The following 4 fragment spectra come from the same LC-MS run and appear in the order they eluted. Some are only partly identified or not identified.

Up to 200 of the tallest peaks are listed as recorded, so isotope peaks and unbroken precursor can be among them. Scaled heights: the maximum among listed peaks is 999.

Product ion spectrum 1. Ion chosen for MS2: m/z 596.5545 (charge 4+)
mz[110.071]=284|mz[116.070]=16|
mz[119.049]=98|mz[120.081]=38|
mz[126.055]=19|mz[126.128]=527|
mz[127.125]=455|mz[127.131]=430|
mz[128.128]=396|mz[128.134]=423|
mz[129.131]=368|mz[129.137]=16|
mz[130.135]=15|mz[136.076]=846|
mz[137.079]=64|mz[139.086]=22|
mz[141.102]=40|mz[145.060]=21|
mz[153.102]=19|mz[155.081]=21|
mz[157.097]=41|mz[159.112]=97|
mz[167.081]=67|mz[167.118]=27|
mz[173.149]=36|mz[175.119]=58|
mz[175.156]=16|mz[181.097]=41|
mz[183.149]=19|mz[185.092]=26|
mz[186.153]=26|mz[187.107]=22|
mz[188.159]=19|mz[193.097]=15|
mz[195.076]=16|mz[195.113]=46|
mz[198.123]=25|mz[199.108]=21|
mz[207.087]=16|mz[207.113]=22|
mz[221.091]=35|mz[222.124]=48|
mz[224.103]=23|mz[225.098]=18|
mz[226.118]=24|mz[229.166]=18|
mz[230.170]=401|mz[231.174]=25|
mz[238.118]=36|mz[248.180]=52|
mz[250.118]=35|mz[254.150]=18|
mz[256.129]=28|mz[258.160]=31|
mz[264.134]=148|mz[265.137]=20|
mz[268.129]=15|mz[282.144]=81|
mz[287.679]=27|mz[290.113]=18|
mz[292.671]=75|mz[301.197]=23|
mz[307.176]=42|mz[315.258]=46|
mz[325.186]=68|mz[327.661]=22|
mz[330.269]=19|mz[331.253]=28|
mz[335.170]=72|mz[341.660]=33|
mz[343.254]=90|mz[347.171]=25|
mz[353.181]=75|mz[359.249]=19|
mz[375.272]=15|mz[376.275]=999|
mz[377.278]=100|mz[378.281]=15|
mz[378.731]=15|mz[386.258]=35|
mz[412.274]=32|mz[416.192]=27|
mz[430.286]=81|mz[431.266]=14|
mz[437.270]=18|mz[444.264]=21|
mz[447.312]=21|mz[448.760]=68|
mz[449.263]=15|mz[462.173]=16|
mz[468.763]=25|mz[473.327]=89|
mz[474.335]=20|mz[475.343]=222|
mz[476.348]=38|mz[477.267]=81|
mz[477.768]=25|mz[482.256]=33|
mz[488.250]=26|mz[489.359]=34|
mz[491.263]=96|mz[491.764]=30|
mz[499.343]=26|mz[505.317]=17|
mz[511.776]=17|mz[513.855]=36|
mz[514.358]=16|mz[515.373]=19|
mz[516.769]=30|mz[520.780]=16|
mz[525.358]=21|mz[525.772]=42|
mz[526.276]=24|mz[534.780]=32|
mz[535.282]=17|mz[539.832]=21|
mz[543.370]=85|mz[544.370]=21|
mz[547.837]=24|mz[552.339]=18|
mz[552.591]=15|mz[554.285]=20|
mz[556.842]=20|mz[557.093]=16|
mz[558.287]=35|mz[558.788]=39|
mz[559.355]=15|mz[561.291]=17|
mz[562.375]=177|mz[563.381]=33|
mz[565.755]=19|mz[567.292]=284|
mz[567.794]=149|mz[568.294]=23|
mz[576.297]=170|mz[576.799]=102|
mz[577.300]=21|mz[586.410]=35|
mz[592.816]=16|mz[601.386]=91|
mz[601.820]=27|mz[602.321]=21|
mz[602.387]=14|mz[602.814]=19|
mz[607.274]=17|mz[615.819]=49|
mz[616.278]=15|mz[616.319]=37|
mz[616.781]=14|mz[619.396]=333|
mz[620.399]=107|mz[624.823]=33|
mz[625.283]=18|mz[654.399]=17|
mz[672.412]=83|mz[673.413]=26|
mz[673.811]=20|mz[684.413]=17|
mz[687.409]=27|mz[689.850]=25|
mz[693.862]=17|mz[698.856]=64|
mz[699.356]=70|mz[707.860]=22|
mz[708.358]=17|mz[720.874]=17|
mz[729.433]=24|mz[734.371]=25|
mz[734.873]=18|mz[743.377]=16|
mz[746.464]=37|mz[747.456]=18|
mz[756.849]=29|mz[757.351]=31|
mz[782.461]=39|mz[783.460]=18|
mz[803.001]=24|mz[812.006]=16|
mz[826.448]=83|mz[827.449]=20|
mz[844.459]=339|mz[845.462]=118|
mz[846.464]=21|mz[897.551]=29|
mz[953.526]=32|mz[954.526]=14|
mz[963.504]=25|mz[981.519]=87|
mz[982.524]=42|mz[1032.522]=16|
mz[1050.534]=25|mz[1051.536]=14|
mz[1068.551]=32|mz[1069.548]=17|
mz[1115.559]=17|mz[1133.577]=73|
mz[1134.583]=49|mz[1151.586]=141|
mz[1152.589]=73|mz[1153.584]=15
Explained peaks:
H immonium: 110.071
reporter ion: 126.128
reporter ion: 127.125
reporter ion: 127.131
reporter ion: 128.128
reporter ion: 128.134
reporter ion: 129.131
reporter ion: 129.137
reporter ion: 130.135
Y immonium: 136.076
Y immonium M+1: 137.079
internal GS: 145.060
internal PS-CO: 157.097
internal SV-CO: 159.112
internal PS-H2O: 167.081
internal PP-CO: 167.118
internal PS: 185.092
internal SV: 187.107
internal YG-CO: 193.097
internal PP: 195.113
internal HS-H2O: 207.087
internal YG: 221.091
internal HS: 225.098
whole tag: 230.170
whole tag M+1: 231.174
internal PSA-H2O: 238.118
internal PSA: 256.129
internal PPS-H2O: 264.134
internal PPS-H2O M+1: 265.137
internal PPS: 282.144
y4-H2O²⁺: 301.197
a1: 315.258
b1: 343.254
internal PPSA: 353.181
y1-NH3: 359.249
y1: 376.275
y1 M+1: 377.278
y1 M+2: 378.281
b2-H2O: 412.274
b2: 430.286
y2: 475.343
y2 M+1: 476.348
b7-H2O²⁺: 482.256
b7²⁺: 491.263
b7²⁺ M+1: 491.764
a3: 515.373
b3-H2O: 525.358
b8-H2O²⁺: 525.772
b8-H2O²⁺ M+1: 526.276
b8²⁺: 534.780
b8²⁺ M+1: 535.282
b3: 543.370
b3 M+1: 544.370
y3: 562.375
y3 M+1: 563.381
b9-H3PO4²⁺: 576.297
b9-H3PO4²⁺ M+1: 576.799
b9-H3PO4²⁺ M+2: 577.300
y4-H2O: 601.386
y4-H2O M+1: 602.387
b9-H2O²⁺: 616.278
b9-H2O²⁺ M+1: 616.781
y4: 619.396
y4 M+1: 620.399
b10-H3PO4²⁺: 624.823
b9²⁺: 625.283
b4-H2O: 654.399
b4: 672.412
b4 M+1: 673.413
b10²⁺: 673.811
b5: 729.433
b12-H2O²⁺: 756.849
b12-H2O²⁺ M+1: 757.351
y5: 782.461
y5 M+1: 783.460
b6-H2O: 826.448
b6-H2O M+1: 827.449
b6: 844.459
b6 M+1: 845.462
b6 M+2: 846.464
a7: 953.526
a7 M+1: 954.526
b7-H2O: 963.504
b7: 981.519
b7 M+1: 982.524
b8-H2O: 1050.534
b8-H2O M+1: 1051.536
b8: 1068.551
b8 M+1: 1069.548
b9-H3PO4: 1151.586
b9-H3PO4 M+1: 1152.589
b9-H3PO4 M+2: 1153.584
Rank 1: [TMT6plex]-LSLEGDHST[Phospho]PPSAYGSVK[TMT6plex], probability 0.90 or [TMT6plex]-LSLEGDHS[Phospho]TPPSAYGSVK[TMT6plex], probability 0.05
The site of the modification is ambiguous.
Chemical formula: C96[13C]8H166N23[15N]2O36P | Theoretical neutral mass: 2382.1874 Da | Bonds covered: 15 of 17 | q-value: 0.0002 | Neutral mass: 2382.189 Da

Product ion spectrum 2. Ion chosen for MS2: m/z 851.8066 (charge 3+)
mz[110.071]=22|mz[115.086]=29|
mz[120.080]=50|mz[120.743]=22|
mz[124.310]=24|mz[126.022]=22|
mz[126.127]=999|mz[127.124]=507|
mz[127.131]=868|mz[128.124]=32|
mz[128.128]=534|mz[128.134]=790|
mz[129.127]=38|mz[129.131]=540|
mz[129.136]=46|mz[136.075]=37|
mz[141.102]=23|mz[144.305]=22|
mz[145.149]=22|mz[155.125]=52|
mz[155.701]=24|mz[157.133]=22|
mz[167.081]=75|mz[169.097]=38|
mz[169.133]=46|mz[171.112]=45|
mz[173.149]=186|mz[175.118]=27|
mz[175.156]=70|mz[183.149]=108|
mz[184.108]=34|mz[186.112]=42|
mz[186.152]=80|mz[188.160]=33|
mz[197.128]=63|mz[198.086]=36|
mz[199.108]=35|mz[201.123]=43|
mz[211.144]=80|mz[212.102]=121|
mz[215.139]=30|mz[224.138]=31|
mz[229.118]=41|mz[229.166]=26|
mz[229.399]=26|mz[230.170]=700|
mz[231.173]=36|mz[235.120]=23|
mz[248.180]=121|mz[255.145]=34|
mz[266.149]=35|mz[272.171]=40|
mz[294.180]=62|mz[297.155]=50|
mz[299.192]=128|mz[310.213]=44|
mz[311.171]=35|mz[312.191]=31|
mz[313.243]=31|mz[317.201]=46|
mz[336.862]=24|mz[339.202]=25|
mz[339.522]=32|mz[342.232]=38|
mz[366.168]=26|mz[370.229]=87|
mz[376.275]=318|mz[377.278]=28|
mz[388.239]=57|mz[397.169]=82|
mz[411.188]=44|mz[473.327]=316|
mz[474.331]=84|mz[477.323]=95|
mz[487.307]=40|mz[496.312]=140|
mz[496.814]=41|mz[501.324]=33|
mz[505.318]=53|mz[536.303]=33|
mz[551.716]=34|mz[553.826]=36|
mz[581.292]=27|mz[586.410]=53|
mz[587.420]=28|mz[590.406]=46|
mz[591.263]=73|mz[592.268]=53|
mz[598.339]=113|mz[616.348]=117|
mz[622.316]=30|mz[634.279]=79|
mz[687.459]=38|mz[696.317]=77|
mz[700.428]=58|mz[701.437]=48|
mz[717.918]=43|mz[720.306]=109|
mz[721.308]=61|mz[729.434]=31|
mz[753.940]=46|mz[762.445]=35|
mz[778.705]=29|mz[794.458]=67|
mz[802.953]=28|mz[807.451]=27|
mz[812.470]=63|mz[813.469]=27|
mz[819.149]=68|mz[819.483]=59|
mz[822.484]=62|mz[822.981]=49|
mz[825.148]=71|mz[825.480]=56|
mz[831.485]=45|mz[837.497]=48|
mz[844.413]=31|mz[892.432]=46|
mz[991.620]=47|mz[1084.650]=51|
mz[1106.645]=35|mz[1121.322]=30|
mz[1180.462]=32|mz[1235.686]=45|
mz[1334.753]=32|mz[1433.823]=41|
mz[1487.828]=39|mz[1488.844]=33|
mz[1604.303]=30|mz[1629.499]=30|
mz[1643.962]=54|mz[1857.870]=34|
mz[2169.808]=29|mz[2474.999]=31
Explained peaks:
reporter ion: 126.127
reporter ion: 127.124
reporter ion: 127.131
reporter ion: 128.124
reporter ion: 128.128
reporter ion: 128.134
reporter ion: 129.127
reporter ion: 129.131
reporter ion: 129.136
whole tag: 230.170
whole tag M+1: 231.173
internal PIV: 310.213
b1: 317.201
b2-H2O: 370.229
y1: 376.275
y1 M+1: 377.278
b2: 388.239
a3: 473.327
a3 M+1: 474.331
y2-H2O: 487.307
y4²⁺: 496.312
y4²⁺ M+1: 496.814
b3: 501.324
y2: 505.318
y5²⁺: 553.826
b4-H2O: 598.339
b4: 616.348
a5: 701.437
b5: 729.434
b6-H3PO4: 812.470
b6-H3PO4 M+1: 813.469
precursor-H3PO4³⁺: 819.149
precursor-H3PO4³⁺ M+1: 819.483
y10²⁺: 822.484
y10²⁺ M+1: 822.981
b6-H2O: 892.432
y4: 991.620
y5: 1106.645
y6: 1235.686
y7: 1334.753
y8: 1433.823
y10: 1643.962
Rank 1: [TMT6plex]-SAIDLT[Phospho]PIVVEDK[TMT6plex]EEK[TMT6plex], probability 0.95
Chemical formula: C102[13C]12H193N21[15N]3O38P | Theoretical neutral mass: 2552.3959 Da | Bonds covered: 13 of 15 | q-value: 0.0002 | Species: Homo sapiens | Neutral mass: 2552.398 Da

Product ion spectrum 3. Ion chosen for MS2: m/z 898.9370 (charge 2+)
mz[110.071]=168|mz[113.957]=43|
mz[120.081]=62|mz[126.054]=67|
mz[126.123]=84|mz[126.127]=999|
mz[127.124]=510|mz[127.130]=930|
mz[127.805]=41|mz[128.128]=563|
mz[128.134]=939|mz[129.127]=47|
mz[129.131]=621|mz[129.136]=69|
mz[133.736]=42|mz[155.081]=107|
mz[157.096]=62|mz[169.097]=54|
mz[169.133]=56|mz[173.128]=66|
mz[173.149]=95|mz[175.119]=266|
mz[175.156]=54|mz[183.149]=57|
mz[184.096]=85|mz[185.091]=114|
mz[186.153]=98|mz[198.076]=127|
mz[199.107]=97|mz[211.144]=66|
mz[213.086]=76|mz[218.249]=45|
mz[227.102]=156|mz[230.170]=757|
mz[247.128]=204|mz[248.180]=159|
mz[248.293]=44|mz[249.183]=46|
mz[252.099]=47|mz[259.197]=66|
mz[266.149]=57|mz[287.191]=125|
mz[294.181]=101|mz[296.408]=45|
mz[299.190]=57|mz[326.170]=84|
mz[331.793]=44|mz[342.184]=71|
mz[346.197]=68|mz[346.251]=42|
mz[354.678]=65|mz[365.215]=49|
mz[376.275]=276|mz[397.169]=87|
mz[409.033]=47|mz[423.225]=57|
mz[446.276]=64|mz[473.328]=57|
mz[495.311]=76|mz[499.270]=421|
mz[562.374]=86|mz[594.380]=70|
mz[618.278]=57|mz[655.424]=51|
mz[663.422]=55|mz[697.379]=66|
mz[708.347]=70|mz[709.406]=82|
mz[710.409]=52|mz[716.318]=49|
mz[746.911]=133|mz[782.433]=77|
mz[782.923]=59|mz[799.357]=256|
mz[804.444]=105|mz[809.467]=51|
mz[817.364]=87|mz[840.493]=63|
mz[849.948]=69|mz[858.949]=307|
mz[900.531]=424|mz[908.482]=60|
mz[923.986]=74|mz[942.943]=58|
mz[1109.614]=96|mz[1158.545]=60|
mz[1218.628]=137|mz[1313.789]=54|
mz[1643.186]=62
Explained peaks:
reporter ion: 126.123
reporter ion: 126.127
reporter ion: 127.124
reporter ion: 127.130
reporter ion: 128.128
reporter ion: 128.134
reporter ion: 129.127
reporter ion: 129.131
reporter ion: 129.136
y1: 175.119
whole tag: 230.170
a1: 259.197
b1: 287.191
b3: 499.270
b5: 716.318
b6-H2O: 799.357
b6: 817.364
precursor-H3PO4²⁺: 849.948
b9: 1158.545
Rank 1: [TMT6plex]-GPDGC[Carbamidomethyl]TPLMLAS[Phospho]LR, probability 0.50 or [TMT6plex]-GPDGC[Carbamidomethyl]T[Phospho]PLMLASLR, probability 0.35
The site of the modification is ambiguous.
Species: Homo sapiens | Neutral mass: 1795.859 Da

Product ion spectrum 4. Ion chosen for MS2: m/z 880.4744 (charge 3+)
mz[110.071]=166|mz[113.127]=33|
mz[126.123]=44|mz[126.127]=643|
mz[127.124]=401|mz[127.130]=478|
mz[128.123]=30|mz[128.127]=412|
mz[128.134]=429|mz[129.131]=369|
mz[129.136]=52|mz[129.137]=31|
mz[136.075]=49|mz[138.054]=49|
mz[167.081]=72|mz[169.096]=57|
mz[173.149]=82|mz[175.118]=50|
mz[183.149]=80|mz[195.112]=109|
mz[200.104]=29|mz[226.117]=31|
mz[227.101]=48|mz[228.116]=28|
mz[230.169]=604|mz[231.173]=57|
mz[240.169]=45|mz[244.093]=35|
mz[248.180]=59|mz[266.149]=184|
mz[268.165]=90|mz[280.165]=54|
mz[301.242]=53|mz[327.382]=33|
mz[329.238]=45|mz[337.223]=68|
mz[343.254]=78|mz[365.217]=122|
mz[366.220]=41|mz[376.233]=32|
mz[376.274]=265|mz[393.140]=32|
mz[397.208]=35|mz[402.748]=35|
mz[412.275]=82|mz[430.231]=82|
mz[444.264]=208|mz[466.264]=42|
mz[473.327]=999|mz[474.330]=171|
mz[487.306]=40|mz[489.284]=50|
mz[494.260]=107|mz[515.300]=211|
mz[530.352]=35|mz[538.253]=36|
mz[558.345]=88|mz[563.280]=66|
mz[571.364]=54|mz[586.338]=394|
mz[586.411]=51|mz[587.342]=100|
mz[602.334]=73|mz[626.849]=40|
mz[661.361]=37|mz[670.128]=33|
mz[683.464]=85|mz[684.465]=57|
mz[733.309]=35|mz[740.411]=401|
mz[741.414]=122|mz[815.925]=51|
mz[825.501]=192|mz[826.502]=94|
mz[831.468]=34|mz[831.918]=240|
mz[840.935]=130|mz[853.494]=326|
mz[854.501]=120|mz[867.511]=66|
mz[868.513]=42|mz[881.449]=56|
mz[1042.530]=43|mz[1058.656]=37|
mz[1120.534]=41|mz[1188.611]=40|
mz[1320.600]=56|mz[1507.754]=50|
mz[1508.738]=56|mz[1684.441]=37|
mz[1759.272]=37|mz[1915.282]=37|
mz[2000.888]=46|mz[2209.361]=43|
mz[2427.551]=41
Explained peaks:
reporter ion: 126.123
reporter ion: 126.127
reporter ion: 127.124
reporter ion: 127.130
reporter ion: 128.123
reporter ion: 128.127
reporter ion: 128.134
reporter ion: 129.131
reporter ion: 129.136
reporter ion: 129.137
internal AP: 169.096
internal PP: 195.112
internal APG: 226.117
whole tag: 230.169
whole tag M+1: 231.173
internal QD: 244.093
internal PPA: 266.149
internal PGI: 268.165
a1: 301.242
b1: 329.238
internal PGIP: 365.217
internal PGIP M+1: 366.220
y1: 376.274
internal PAVE: 397.208
b2: 444.264
y2: 473.327
y2 M+1: 474.330
a3: 487.306
internal PPAVE: 494.260
b3: 515.300
a4: 558.345
b4: 586.338
y3: 586.411
b4 M+1: 587.342
y4: 683.464
y4 M+1: 684.465
b6: 740.411
b6 M+1: 741.414
a7: 825.501
a7 M+1: 826.502
b7: 853.494
b7 M+1: 854.501
y6-H3PO4: 867.511
y6-H3PO4 M+1: 868.513
y8-H2O: 1188.611
Rank 1: [TMT6plex]-VDAAPGIPPAVESIQDS[Phospho]PLPK[TMT6plex], probability 0.95
Chemical formula: C110[13C]8H194N25[15N]2O38P | Theoretical neutral mass: 2638.4025 Da | Bonds covered: 10 of 20 | Species: Homo sapiens | Neutral mass: 2638.401 Da

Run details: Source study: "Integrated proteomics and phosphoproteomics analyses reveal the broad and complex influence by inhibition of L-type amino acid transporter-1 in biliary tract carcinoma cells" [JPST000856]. This sample is of Homo sapiens origin. The peptides come from proteins digested with trypsin. The experiment used Q Exactive as its mass spectrometer.